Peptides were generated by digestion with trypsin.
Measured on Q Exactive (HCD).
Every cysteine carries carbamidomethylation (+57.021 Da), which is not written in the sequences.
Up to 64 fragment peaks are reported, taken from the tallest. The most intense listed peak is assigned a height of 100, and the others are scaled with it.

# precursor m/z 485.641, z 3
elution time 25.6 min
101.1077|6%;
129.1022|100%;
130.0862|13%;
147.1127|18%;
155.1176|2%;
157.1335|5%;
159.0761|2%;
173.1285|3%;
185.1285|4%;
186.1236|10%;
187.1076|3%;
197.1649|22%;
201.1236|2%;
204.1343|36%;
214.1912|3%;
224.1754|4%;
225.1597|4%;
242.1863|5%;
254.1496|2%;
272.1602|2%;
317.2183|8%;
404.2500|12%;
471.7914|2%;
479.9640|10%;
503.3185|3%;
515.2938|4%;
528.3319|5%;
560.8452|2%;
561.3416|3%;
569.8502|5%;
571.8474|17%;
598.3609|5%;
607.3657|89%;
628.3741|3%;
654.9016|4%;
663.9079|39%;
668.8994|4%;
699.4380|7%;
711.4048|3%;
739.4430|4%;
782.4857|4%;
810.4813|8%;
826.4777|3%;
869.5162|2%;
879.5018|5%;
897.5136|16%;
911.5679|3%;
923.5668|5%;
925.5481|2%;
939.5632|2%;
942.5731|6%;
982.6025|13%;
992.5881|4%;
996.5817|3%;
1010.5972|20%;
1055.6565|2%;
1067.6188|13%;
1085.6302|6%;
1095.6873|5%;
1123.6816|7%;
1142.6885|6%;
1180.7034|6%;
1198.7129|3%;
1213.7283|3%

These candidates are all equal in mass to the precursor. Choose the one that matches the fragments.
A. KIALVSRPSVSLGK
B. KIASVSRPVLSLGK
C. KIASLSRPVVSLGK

The answer is C. Matches among the b and y ions: 13 for A, 14 for B and 18 for C.

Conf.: high
Ion assignments:
- a1, 101.11
- y1-H2O, 129.10
- y1-NH3, 130.09
- y1, 147.11
- internal IA-CO, 157.13
- internal AS, 159.08
- internal SL-CO, 173.13
- internal IA, 185.13
- y2-H2O, 186.12
- y2-NH3, 187.11
- internal SL, 201.12
- y2, 204.13
- a2, 214.19
- b2-H2O, 224.18
- b2-NH3, 225.16
- b2, 242.19
- internal IAS-H2O, 254.15
- internal IAS, 272.16
- y3, 317.22
- y4, 404.25
- y9++, 471.79
- p-NH3+++, 479.96
- y5, 503.32
- y10++, 528.33
- b11-H2O++, 560.85
- b11-NH3++, 561.34
- b11++, 569.85
- y11++, 571.85
- y12-H2O++, 598.36
- y12++, 607.37
- b13++, 654.90
- y13++, 663.91
- y7, 699.44
- b7-NH3, 739.44
- y9-NH3, 925.55
- y9, 942.57
- y10, 1055.66
- y11, 1142.69
- y12, 1213.73